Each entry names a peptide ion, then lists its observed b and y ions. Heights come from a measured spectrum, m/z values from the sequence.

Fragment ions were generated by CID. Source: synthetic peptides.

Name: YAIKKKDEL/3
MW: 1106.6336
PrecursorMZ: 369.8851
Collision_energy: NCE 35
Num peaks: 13
132.10 2 y1
235.11 8 b2
302.69 2 b5(2+)
316.68 3 y5(2+)
380.73 6 y6(2+)
424.26 8 b7(2+)
437.27 49 y7(2+)
472.79 100 y8(2+)
476.29 2 b4
488.78 12 b8(2+)
504.27 2 y4
632.36 3 y5
760.46 1 y6

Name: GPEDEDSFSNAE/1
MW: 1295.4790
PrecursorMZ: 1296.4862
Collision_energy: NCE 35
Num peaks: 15
399.15 5 b4
528.19 8 b5
567.24 5 y5
643.22 33 b6
654.27 11 y6
730.25 17 b7
769.30 6 y7
877.32 51 b8
898.34 14 y8
964.35 22 b9
1013.37 6 y9
1078.40 43 b10
1142.41 2 y10
1149.43 100 b11
1239.46 3 y11

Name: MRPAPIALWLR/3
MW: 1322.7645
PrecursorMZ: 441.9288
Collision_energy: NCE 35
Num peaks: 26
175.12 5 y1
228.62 2 b4(2+)
237.64 3 y3(2+)
277.15 20 b5(2+)
288.20 11 y2
294.19 28 y4(2+)
329.71 19 y5(2+)
333.69 18 b6(2+)
369.21 38 b7(2+)
385.20 4 b3
386.25 4 y6(2+)
425.75 100 b8(2+)
434.77 3 y7(2+)
456.24 3 b4
470.29 2 y8(2+)
474.28 63 y3
518.79 11 b9(2+)
553.29 3 b5
575.33 9 b10(2+)
587.37 30 y4
596.87 3 y10(2+)
658.40 21 y5
666.38 15 b6
737.41 18 b7
771.49 1 y6
850.50 3 b8

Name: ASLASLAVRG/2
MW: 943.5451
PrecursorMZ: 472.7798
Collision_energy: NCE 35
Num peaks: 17
159.08 2 b2
232.14 22 y2
272.16 12 b3
331.21 42 y3
343.20 32 b4
393.75 28 y8(2+)
402.25 63 y4
430.23 12 b5
435.26 100 b9(2+)
437.26 3 y9(2+)
515.33 31 y5
543.31 26 b6
602.36 69 y6
614.35 20 b7
673.40 39 y7
713.42 14 b8
786.48 12 y8

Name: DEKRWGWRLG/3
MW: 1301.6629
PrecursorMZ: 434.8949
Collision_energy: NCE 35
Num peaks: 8
245.08 7 b2
345.22 4 y3
465.76 22 y7(2+)
529.80 100 y8(2+)
531.30 11 y4
588.33 11 y5
594.33 19 y9(2+)
774.40 4 y6

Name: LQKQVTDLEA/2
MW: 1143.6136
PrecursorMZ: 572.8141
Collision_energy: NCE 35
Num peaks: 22
219.10 7 y2
242.15 20 b2
299.19 1 b5(2+)
332.18 10 y3
349.71 1 b6(2+)
370.24 6 b3
407.23 3 b7(2+)
447.21 10 y4
452.24 2 y8(2+)
463.77 20 b8(2+)
498.30 17 b4
516.27 11 y9(2+)
528.29 100 b9(2+)
548.26 30 y5
597.37 42 b5
647.32 7 y6
698.42 22 b6
775.38 9 y7
813.45 25 b7
903.48 48 y8
926.53 52 b8
1031.54 3 y9

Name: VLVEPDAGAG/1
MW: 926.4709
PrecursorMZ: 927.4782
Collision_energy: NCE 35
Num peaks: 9
441.27 4 b4
487.21 100 y6
616.26 20 y7
653.35 5 b6
715.33 10 y8
724.39 34 b7
781.41 21 b8
828.41 1 y9
852.45 83 b9

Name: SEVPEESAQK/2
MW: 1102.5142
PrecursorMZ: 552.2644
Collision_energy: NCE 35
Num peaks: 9
217.08 31 b2
316.15 30 b3
394.69 15 y7(2+)
433.24 2 y4
444.23 21 y8(2+)
671.29 2 b6
788.38 100 y7
887.45 15 y8
957.42 2 b9

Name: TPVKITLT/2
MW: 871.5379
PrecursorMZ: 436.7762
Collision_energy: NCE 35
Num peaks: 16
199.11 15 b2
233.15 11 y2
298.18 9 b3
320.71 1 b6(2+)
334.20 3 y3
337.73 4 y6(2+)
377.25 60 b7(2+)
386.25 100 y7(2+)
426.27 3 b4
447.28 2 y4
539.36 9 b5
575.38 18 y5
640.40 18 b6
674.44 41 y6
753.49 79 b7
771.50 8 y7

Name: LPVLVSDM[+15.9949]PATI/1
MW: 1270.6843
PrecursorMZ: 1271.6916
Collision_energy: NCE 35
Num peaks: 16
401.24 5 y4
423.30 2 b4
522.36 6 b5
548.27 6 y5
609.40 2 b6
663.30 1 y6
724.42 26 b7
750.33 12 y7
849.40 11 y8
871.46 100 b8
962.49 21 y9
968.51 4 b9
1039.55 35 b10
1061.55 1 y10
1140.60 49 b11
1158.61 13 y11

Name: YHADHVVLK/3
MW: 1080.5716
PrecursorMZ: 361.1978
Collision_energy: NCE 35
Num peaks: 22
130.60 16 y2(2+)
147.11 25 y1
229.67 10 y4(2+)
260.20 18 y2
298.20 16 y5(2+)
301.13 75 b2
312.63 42 b5(2+)
355.71 3 y6(2+)
362.16 3 b6(2+)
372.17 3 b3
391.23 100 y7(2+)
411.70 28 b7(2+)
458.33 39 y4
459.76 80 y8(2+)
468.24 18 b8(2+)
487.19 9 b4
595.39 3 y5
624.25 29 b5
710.42 2 y6
723.32 5 b6
781.46 1 y7
822.39 5 b7

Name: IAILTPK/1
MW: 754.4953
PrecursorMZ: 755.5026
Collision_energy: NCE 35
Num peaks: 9
244.17 59 y2
298.21 41 b3
345.21 61 y3
411.30 25 b4
458.30 32 y4
512.34 100 b5
571.38 25 y5
609.40 18 b6
642.42 16 y6

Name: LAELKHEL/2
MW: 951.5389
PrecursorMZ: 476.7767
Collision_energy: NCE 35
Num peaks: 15
185.13 13 b2
261.14 2 y2
314.17 10 b3
346.71 6 b6(2+)
384.72 14 y6(2+)
398.20 33 y3
411.23 90 b7(2+)
420.23 100 y7(2+)
427.26 6 b4
526.30 10 y4
639.38 16 y5
692.41 2 b6
768.43 24 y6
821.45 3 b7
839.46 10 y7